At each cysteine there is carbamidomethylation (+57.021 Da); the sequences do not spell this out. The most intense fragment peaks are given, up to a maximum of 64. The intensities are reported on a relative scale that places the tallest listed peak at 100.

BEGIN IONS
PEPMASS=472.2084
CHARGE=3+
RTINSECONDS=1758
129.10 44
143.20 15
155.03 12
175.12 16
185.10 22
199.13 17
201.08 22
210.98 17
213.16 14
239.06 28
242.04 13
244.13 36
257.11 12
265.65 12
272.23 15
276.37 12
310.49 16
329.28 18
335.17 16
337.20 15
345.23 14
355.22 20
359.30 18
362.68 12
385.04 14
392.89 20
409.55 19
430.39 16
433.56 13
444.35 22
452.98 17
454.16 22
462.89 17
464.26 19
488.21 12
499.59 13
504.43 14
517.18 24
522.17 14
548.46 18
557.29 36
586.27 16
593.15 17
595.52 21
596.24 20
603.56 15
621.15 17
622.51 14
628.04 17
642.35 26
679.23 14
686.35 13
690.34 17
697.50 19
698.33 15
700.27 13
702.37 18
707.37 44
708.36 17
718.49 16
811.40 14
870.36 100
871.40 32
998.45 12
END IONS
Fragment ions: 175.12: y1 +R; 335.17: y2 +C; 464.26: y3 +E; 593.15: y4 +E; 707.37: y5 +N; 870.36: y6 +Y; 998.45: y7 +K; 557.29: y8^2 +D; 642.35: y10^2 +GI; 621.15: b10^2; 871.40: y6+i
Peptide call: MGIDKYNEECR
Confidence: 0.99
PTMs: only the fixed ones
Elemental formula: C57H91N17O21S2
Error: +1.2 ppm
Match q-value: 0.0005
Observed mass: 1413.603 Da

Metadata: Sampled organism(s): Arabidopsis thaliana. Proteins were proteolysed with trypsin. Analysis was carried out on Orbitrap Fusion. Fragment m/z values are accurate only to about 0.5.